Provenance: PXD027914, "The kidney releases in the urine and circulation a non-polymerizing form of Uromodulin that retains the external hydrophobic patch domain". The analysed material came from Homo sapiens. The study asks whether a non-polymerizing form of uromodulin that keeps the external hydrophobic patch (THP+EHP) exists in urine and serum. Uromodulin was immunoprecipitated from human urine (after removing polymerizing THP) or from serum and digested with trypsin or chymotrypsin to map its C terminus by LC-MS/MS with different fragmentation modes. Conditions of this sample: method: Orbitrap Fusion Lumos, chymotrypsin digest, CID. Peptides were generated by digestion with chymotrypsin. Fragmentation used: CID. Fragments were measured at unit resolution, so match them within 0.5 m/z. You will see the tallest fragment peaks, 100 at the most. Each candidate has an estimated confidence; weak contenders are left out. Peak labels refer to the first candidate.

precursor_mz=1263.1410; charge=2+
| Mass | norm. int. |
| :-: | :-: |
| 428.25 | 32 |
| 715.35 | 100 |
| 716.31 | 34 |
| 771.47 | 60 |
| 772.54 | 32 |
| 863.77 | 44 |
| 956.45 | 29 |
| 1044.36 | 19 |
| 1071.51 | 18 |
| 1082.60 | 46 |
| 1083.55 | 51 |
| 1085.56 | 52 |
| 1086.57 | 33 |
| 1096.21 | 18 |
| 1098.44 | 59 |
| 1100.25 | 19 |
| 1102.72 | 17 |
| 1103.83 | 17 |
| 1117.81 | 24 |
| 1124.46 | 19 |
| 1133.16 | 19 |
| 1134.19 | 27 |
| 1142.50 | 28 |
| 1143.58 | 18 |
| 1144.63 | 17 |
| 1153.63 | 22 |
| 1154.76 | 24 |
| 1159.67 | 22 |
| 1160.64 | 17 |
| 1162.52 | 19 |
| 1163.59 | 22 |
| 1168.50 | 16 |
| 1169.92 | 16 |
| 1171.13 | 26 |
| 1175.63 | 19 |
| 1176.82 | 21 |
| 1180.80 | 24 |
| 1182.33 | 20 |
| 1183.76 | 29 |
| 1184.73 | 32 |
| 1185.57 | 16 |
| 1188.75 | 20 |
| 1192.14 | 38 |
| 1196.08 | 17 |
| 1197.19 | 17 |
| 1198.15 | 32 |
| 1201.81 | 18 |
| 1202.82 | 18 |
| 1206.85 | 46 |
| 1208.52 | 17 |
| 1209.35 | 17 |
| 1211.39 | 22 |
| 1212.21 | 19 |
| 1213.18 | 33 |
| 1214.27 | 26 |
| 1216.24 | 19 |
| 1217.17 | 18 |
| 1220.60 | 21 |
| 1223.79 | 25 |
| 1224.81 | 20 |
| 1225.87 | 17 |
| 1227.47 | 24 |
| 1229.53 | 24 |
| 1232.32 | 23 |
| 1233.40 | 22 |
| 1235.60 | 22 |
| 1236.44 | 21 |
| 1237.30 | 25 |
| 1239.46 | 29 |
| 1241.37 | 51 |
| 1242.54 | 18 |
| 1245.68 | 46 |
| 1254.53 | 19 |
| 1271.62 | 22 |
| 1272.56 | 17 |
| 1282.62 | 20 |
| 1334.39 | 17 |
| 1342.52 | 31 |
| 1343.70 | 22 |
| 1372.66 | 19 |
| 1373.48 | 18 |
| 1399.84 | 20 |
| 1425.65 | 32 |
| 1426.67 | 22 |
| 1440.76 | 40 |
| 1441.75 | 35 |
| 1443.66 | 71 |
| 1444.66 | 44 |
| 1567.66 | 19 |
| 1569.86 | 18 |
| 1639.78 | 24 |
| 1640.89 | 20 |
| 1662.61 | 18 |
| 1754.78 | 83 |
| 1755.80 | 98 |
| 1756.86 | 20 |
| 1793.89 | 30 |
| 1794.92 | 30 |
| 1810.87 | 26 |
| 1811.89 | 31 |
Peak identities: 428.25 -> y4; 771.47 -> y7 +LTE; 1082.60 -> y10 +PVN[+0.9840]; 1183.76 -> y11 +T; 1440.76 -> y14 +GEA; 1569.86 -> y15 +E; 1810.87 -> y17 +QI; 715.35 -> b7; 956.45 -> b9 +QI; 1085.56 -> b10 +E; 1142.50 -> b11 +G; 1271.62 -> b12 +E; 1342.52 -> b13 +A; 1443.66 -> b14 +T; 1639.78 -> b16 +PV; 1754.78 -> b17 +N[+0.9840]; 1793.89 -> y17-17; 1124.46 -> b11-18; 1425.65 -> b14-18; 716.31 -> b7 iso1; 772.54 -> y7 iso1; 1086.57 -> b10 iso1; 1143.58 -> b11 iso1; 1272.56 -> b12 iso1; 1343.70 -> b13 iso1; 1441.75 -> y14 iso1; 1444.66 -> b14 iso1; 1640.89 -> b16 iso1; 1755.80 -> b17 iso1; 1794.92 -> y17-17 iso1; 1811.89 -> y17 iso1
Rank 1: RADGTVN[+0.9840]QIEGEATPVN[+0.9840]LTEPAKL (fairly confident)
Modified residues: deamidation on N7 and deamidation on N17; Chemical formula: C107H177N29O41; Precursor mass error: +0.7 ppm; Bonds covered: 10 of 23; Protein match: Apolipoprotein D (APOD, P05090); Position in protein: 82-105; Measured neutral mass: 2524.267 Da; Order not fixed by the main ion series: R1-N7, Q8-I9, P15-V16, L18-E20, P21-L24